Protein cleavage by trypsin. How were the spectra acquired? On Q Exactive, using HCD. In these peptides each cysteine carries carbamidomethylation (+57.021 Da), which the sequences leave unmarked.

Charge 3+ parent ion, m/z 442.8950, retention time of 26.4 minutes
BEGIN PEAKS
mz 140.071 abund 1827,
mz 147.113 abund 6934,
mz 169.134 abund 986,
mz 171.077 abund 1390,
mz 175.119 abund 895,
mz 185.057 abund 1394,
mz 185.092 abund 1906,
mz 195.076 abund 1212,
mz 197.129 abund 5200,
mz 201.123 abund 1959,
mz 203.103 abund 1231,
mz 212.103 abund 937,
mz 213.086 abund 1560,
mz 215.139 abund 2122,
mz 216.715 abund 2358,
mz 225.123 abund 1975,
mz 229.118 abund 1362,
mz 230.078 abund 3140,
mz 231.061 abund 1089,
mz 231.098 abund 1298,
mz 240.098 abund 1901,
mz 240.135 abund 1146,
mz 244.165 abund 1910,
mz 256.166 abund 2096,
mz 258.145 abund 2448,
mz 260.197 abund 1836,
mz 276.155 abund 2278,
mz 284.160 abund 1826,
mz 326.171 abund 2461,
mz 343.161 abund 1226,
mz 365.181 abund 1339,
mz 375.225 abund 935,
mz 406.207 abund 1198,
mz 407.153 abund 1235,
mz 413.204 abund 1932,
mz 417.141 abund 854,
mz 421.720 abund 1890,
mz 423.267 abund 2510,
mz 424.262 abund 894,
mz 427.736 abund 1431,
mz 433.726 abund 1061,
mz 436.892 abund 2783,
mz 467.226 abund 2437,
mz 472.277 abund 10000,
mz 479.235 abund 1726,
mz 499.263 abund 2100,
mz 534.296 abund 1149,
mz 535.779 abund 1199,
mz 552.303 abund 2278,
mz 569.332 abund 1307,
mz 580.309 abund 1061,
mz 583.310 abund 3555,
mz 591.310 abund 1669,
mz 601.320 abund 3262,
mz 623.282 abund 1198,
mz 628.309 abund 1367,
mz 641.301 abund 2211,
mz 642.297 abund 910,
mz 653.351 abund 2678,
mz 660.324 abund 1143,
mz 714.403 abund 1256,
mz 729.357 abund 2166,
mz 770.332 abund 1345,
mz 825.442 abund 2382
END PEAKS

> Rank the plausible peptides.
{"QQLDLTEHQSK": "confident, 99%"}

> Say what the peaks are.
y1: 147.113
b2-NH3: 240.098
y6²⁺: 365.181
y7-NH3²⁺: 413.204
y7²⁺: 421.720
precursor-H2O³⁺: 436.892
b4-H2O: 467.226
y8²⁺: 479.235
y4: 499.263
y9²⁺: 535.779
b5-H2O: 580.309
y5: 628.309
y6: 729.357